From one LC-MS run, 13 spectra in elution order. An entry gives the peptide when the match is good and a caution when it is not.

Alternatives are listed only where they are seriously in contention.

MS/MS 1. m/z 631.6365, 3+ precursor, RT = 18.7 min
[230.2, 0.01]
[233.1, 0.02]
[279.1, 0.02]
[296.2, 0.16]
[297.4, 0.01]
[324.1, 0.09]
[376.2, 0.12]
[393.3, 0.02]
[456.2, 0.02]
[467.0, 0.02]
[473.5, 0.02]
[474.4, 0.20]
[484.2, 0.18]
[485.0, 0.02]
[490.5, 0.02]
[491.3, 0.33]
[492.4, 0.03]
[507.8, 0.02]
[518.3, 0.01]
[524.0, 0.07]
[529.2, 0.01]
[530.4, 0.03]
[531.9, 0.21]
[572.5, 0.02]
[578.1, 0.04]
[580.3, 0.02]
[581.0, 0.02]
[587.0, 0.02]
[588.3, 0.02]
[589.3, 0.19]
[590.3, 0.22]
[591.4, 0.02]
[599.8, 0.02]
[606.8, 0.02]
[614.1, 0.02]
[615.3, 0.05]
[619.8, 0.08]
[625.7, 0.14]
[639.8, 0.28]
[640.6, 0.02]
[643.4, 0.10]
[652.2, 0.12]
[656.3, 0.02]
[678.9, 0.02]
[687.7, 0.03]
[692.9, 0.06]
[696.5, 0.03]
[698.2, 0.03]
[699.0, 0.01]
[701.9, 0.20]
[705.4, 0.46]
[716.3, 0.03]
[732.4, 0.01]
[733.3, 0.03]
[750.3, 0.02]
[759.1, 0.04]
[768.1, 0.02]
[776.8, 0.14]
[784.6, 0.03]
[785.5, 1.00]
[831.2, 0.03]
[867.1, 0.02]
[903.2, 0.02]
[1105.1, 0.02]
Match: C[Carbamidomethyl]YC[Carbamidomethyl]MTDDK[TMT6plex]VDK[TMT6plex] (0.99)
Monoisotopic mass: 1891.8884 Da | Precursor error: -0.4 ppm | Cleavages seen: 9 of 10 | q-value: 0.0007 | Stretches of unproven order: D7-K8
Assigned peaks: a2+ or y3++ 296.2, b2+ 324.1, y1+ 376.2, b3+ 484.2, b3+ 13C 485.0, y2+ 491.3, y2+ 13C 492.4, y5++ 531.9, y6++ 589.3, y3+ 590.3, y3+ 13C 591.4, b4+ 615.3, precursor-H2O+++ 625.7, y7++ 639.8, b8-H2O++ 643.4, b8++ 652.2, b9-H2O++ 692.9, y8-H2O++ 696.5, b5-H2O+ 698.2, b5-H2O+ 13C 699.0, b9++ 701.9, y8++ 705.4, b5+ 716.3, b10-H2O++ 750.3, y9-NH3++ or y9-H2O++ 776.8, y9++ 785.5, b6+ 831.2, y10++ 867.1

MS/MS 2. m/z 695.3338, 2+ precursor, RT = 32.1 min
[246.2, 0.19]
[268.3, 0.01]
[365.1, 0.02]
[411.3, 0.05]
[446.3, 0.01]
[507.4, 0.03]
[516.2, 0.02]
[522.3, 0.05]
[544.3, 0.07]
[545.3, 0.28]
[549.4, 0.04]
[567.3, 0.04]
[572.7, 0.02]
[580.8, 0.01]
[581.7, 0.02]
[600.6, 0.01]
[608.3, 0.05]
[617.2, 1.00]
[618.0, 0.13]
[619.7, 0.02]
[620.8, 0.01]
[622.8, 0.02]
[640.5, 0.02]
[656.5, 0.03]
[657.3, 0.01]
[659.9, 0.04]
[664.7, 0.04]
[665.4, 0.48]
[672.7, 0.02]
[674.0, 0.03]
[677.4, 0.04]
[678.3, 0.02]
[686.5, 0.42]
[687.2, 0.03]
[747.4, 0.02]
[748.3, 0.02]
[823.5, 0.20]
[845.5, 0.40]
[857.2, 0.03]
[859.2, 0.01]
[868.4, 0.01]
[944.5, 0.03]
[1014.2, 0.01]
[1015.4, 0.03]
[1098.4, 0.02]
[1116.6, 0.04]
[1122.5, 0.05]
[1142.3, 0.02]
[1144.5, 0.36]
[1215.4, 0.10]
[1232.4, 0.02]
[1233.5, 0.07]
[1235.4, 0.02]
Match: [TMT6plex]-YEWDVAEAR + a sodium ion in place of a proton (+21.982 Da) (site open) (0.90)
Assigned peaks: y2+ 246.2, b2+ 544.3, y5+ 545.3, precursor-H2O++ 686.5, b4+ 845.5, b5+ 944.5, b6+ 1015.4, a7+ 1116.6, b7+ 1144.5, b8+ 1215.4

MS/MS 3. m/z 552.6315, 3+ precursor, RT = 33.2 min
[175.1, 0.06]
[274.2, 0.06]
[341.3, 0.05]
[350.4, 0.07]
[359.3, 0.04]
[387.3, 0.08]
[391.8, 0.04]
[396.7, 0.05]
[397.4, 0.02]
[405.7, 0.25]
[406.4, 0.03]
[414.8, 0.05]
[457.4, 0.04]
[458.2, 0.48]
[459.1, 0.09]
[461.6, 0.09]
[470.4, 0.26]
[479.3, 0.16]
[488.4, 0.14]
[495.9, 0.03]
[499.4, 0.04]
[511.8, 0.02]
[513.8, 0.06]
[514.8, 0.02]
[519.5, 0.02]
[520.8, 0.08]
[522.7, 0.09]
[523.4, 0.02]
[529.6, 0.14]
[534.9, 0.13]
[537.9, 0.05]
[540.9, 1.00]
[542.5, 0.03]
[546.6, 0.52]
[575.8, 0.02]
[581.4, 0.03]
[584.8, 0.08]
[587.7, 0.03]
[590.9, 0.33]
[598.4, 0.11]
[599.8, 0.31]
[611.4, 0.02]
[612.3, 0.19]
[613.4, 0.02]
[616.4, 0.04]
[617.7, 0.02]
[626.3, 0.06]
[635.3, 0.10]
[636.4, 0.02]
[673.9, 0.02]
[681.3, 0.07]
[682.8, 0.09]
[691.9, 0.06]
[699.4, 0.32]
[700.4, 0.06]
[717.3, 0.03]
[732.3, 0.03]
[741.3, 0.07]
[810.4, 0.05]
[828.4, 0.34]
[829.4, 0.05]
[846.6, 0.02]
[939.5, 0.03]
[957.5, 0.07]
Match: no reliable match

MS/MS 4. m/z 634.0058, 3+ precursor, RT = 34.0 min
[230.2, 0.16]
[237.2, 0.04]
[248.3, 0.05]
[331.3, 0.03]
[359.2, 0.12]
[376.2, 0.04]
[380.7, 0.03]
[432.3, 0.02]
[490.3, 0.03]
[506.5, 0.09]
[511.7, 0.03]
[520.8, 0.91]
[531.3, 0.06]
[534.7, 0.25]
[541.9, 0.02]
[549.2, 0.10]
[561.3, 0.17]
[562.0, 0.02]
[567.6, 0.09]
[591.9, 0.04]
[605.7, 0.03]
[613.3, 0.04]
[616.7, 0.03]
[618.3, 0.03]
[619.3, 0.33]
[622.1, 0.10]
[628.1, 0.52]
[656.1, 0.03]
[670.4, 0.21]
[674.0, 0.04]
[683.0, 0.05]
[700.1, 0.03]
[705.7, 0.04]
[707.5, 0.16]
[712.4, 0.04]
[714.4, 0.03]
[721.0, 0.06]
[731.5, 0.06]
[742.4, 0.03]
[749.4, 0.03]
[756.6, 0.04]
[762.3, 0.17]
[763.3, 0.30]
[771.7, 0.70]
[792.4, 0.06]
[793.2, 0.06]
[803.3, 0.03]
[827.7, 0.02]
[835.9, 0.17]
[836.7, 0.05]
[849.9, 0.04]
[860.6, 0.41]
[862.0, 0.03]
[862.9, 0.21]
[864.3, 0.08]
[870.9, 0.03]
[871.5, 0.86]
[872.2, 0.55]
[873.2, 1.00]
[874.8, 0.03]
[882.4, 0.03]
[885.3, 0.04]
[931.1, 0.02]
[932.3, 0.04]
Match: no reliable match

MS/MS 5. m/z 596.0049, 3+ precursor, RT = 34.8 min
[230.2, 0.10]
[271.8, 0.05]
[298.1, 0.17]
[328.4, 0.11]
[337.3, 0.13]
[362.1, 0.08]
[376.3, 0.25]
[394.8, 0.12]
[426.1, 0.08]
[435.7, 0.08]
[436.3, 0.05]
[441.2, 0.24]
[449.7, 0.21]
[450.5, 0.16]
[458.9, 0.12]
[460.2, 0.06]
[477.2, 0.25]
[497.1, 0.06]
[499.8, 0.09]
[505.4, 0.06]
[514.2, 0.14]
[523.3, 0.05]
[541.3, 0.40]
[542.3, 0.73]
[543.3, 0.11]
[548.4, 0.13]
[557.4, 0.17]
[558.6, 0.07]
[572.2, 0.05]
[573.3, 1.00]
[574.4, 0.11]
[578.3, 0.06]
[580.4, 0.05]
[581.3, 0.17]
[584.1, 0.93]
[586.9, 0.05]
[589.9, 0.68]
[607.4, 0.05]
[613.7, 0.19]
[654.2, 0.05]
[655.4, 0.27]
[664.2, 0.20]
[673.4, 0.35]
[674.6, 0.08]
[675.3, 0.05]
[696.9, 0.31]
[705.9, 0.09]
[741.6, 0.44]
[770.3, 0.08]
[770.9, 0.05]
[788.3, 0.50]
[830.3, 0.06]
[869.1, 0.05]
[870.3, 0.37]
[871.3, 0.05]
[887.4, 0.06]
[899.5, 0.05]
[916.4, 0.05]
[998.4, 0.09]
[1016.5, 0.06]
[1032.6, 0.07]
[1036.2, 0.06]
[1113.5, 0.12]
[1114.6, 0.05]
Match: not identified

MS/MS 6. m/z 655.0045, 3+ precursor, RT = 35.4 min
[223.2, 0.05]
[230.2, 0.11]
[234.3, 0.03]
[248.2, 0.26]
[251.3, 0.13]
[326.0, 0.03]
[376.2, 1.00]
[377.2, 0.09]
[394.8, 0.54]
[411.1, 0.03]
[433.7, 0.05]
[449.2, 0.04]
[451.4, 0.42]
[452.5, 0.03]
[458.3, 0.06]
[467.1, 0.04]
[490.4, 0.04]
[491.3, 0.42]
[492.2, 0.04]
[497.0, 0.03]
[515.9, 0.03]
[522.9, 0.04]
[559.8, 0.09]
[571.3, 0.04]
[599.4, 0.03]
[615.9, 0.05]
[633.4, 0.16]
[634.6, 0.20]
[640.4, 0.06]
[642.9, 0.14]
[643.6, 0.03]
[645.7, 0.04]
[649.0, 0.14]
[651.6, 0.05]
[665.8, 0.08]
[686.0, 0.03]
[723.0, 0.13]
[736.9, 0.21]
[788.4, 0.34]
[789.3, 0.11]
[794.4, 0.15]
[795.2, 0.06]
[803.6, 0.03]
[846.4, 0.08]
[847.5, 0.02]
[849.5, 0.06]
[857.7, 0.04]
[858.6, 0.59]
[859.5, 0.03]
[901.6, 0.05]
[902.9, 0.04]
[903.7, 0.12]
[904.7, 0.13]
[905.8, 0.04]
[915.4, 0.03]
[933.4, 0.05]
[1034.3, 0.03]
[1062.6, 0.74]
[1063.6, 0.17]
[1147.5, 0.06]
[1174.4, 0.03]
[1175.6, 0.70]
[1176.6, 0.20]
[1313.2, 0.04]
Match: no reliable match

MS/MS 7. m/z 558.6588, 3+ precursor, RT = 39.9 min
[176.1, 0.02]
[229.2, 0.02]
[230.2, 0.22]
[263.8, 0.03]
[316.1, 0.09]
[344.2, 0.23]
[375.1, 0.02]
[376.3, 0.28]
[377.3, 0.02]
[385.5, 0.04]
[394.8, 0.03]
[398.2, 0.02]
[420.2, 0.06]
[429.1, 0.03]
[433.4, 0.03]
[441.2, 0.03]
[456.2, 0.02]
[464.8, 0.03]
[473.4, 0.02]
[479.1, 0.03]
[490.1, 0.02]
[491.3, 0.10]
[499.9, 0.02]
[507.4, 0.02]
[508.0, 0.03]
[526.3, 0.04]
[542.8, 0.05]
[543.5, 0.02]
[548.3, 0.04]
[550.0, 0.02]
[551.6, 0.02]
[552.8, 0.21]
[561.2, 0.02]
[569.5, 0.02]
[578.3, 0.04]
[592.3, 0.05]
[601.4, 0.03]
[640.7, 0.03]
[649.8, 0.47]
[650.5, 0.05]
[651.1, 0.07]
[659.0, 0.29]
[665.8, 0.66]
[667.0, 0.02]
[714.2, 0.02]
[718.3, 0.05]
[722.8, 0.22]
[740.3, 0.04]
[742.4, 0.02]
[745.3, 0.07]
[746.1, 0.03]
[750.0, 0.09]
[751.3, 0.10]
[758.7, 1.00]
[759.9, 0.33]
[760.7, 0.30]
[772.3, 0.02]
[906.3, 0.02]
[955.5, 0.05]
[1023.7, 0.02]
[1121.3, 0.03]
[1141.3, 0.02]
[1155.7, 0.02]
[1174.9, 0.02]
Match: [TMT6plex]-NPLPPSVGVADK[TMT6plex] with a sodium ion in place of a proton (+21.982 Da) (unlocalised) (0.65); else [TMT6plex]-NLREPGSISDK[TMT6plex] (0.10)
The evidence is split between these peptides.
Assigned peaks (best match): a1+ 316.1, b1+ 344.2, y1+ 376.3, y1+ 13C 377.3, y6++ 420.2, b2+ 441.2, a3+ 526.3, precursor-H2O+++ 552.8, b11++ 649.8, b4+ 651.1, y11++ 665.8, y5+ 740.3

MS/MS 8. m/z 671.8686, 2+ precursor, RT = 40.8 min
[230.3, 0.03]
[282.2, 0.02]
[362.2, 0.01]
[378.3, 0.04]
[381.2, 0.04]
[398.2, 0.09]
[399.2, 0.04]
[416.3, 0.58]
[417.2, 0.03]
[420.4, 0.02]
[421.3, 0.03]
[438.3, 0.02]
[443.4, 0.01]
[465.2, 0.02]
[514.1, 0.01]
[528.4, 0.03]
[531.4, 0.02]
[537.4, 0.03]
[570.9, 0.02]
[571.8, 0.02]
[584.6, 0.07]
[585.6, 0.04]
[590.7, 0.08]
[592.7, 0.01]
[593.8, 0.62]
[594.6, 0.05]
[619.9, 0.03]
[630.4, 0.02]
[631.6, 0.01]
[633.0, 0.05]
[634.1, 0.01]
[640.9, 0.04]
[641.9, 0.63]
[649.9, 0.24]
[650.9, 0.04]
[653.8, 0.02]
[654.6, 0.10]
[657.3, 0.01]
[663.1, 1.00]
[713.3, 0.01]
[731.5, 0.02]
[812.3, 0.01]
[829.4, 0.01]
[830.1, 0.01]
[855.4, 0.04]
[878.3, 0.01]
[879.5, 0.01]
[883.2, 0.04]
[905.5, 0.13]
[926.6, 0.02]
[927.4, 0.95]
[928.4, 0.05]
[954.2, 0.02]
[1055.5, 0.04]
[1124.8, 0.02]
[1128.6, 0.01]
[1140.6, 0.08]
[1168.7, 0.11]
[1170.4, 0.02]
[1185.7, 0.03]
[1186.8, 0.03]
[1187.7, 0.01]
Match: unassigned

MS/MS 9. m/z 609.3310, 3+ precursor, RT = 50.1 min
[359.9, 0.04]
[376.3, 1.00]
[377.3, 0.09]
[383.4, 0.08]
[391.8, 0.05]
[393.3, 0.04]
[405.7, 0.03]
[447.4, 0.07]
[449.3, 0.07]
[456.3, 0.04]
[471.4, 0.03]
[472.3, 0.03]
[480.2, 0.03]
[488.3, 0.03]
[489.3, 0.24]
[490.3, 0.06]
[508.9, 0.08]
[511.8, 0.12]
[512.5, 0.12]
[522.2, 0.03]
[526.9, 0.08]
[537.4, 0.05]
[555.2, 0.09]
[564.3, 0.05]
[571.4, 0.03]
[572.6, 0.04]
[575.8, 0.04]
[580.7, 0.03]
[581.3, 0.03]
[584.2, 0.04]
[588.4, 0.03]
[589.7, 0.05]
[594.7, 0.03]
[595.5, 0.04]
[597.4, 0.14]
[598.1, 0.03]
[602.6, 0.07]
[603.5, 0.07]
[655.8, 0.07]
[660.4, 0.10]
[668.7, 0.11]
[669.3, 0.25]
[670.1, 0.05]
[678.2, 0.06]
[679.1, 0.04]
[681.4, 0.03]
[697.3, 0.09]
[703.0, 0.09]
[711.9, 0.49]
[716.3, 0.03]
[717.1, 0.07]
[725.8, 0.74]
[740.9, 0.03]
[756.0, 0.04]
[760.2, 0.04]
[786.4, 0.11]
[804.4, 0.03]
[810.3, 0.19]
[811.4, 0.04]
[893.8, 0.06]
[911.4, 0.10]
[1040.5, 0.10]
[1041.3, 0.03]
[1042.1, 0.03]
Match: [TMT6plex]-YSGC[Carbamidomethyl]LTESN[Ammonia-loss]LIK[TMT6plex] (0.75)
Assigned peaks: y1+ 376.3, y1+ 13C 377.3, b1+ 393.3, y2-H2O+ 471.4, y2-NH3+ 472.3, b2+ 480.2, y2+ 489.3, y2+ 13C 490.3, y7++ 508.9, b7-H2O++ 511.8, b8-H2O++ 555.2, b10-H2O++ 660.4, b10++ or a4+ 669.3, b4+ 697.3, b11++ 725.8, y5+ 786.4, b5+ 810.3, b5+ 13C 811.4, b6+ 911.4, b7+ 1040.5

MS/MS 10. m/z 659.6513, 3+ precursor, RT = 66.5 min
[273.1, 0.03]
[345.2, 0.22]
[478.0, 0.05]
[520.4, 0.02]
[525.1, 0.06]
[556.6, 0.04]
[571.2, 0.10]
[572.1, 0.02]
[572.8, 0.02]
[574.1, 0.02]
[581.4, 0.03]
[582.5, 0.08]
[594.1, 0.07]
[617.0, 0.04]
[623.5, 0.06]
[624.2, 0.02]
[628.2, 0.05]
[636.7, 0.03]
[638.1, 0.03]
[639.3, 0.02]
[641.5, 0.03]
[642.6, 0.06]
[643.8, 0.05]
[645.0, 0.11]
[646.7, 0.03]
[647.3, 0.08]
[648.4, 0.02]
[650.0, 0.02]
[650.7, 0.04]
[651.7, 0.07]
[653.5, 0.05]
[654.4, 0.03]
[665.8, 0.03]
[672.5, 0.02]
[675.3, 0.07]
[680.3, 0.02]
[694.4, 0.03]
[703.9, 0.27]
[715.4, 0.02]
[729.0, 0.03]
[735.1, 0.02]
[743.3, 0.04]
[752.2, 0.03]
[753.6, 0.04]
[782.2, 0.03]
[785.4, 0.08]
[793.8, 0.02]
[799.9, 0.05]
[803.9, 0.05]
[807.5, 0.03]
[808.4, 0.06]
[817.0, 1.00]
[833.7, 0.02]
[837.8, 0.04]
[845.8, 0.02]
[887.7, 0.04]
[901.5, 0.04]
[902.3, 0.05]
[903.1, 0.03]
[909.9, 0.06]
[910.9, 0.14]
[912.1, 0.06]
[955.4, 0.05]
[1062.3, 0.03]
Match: not identified

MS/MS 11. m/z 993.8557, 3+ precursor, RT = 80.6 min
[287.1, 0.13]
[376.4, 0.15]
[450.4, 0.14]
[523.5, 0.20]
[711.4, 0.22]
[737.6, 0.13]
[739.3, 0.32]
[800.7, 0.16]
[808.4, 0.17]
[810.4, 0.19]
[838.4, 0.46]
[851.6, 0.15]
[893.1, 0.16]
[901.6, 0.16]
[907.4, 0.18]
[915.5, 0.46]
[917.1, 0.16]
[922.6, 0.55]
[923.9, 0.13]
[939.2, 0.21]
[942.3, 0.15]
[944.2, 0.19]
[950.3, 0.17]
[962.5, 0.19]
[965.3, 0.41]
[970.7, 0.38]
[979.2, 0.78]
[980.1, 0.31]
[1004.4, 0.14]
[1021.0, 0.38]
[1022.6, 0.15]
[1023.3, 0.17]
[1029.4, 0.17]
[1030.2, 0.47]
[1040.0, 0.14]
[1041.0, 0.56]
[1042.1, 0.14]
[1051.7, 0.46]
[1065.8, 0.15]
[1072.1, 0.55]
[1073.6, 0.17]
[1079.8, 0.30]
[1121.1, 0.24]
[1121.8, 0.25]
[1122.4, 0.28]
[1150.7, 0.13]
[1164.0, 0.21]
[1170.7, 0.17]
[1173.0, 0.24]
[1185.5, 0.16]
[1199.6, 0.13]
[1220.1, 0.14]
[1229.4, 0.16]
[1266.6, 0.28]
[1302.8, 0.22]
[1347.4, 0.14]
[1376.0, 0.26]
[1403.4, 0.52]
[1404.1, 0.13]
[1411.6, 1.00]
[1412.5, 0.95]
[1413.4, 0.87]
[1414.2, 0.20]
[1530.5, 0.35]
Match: [TMT6plex]-GYC[Carbamidomethyl]EVTTPTLVQTQVEGGATLFK[TMT6plex] + a sodium ion in place of a proton (+21.982 Da) (site open) (0.90)
From protein: Asparagine--tRNA ligase, cytoplasmic (Nars1, Q8BP47)
Assigned peaks: b1+ 287.1, y1+ 376.4, b2+ 450.4, y2+ 523.5, a4+ 711.4, y4+ 737.6, b4+ 739.3, y5+ 808.4, a5+ 810.4, b5+ 838.4, y7+ 922.6, y16++ 970.7, y17++ 1021.0, b7-H2O+ 1022.6, y18++ 1072.1, y8+ 1073.6, y19++ 1121.1, b19++ 1122.4, b20++ or y9+ 1173.0, y20++ 1185.5, b21++ 1229.4, b22++ 1302.8, y22++ 1347.4

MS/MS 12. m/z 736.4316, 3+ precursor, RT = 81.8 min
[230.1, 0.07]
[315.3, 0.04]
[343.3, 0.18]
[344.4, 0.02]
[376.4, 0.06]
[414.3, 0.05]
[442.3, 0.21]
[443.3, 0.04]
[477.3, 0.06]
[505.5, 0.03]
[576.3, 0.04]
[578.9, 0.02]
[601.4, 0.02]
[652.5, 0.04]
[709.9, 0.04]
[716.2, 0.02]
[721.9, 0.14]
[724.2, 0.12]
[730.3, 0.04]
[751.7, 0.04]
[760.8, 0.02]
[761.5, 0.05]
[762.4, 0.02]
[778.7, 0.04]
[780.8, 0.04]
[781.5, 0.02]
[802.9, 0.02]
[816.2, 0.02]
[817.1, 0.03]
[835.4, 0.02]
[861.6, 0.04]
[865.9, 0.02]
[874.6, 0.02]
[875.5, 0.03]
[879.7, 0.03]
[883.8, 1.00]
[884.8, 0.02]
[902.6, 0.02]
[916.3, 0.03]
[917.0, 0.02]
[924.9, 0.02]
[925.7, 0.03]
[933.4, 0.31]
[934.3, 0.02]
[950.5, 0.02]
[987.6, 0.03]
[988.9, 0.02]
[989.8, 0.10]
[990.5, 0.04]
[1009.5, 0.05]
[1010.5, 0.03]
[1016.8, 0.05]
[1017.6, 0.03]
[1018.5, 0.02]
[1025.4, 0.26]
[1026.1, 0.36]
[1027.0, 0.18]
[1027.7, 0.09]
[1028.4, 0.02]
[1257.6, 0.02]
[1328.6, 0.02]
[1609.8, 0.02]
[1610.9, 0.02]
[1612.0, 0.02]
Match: [TMT6plex]-LVPLVQATFPENAVTK[TMT6plex] + a sodium ion in place of a proton (+21.982 Da) (site open) (0.90)
Assigned peaks: a1+ 315.3, b1+ 343.3, a2+ 414.3, b2+ 442.3, b2+ 13C 443.3, y2+ 477.3, y7++ 505.5, y3+ 576.3, y8++ 578.9, b4+ 652.5, b11++ 724.2, y5+ 761.5, y5+ 13C 762.4, y12++ 778.7, y13++ 835.4, b6-H2O+ 861.6, b14++ 865.9, y14-H2O++ 874.6, b6+ 879.7, y14++ 883.8, y15++ 933.4, y7+ 1009.5, y7+ 13C 1010.5, y9+ 1257.6, y10+ 1328.6

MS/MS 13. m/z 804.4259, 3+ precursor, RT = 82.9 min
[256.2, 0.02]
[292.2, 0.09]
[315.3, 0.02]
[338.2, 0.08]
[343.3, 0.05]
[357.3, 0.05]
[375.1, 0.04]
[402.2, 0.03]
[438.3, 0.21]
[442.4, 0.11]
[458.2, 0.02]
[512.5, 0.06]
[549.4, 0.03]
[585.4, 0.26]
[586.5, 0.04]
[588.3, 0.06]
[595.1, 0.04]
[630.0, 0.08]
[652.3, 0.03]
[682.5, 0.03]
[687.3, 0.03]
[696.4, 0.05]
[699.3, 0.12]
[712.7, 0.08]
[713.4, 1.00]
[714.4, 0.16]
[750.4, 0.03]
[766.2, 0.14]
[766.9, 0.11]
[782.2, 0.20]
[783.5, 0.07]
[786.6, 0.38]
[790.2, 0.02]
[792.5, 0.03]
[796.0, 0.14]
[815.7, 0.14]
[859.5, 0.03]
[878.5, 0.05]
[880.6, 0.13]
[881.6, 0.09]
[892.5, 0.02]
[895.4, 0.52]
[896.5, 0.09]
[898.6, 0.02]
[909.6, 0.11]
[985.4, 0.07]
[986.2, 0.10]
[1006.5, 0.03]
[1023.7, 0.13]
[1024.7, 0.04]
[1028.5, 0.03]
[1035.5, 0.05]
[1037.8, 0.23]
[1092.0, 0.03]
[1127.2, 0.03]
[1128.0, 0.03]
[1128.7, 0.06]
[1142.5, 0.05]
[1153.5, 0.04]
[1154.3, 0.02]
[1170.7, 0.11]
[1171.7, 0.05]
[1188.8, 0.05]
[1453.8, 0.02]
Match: [TMT6plex]-LVPLLDTGDIIIDGGNSEYR and a sodium ion in place of a proton (+21.982 Da), position not fixed by the fragments (0.40)
Assigned peaks: a1+ 315.3, y2+ 338.2, b1+ 343.3, b2+ 442.4, y11++ 630.0, b4+ 652.3, y12++ 687.3, y14++ 766.2, y7+ 782.2, b13++ 815.7, b6+ or y16++ 880.6, b18-H2O++ 1028.5, b18++ 1037.8, b9+ 1153.5

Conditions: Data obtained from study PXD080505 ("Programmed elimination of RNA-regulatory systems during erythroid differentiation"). The study's record names Homo sapiens and Mus musculus. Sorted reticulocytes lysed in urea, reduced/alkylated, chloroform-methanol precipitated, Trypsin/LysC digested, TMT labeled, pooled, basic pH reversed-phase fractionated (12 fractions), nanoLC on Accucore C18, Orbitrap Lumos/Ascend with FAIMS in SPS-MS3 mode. Sample details: material: sorted blood reticulocytes; method: TMT multiplexed, SPS-MS3 with FAIMS; fraction: BPRP fraction 08. Digestion was done with trypsin. The technique used to fragment the peptides was CID. The fragment scans are low resolution (about ±0.5 m/z).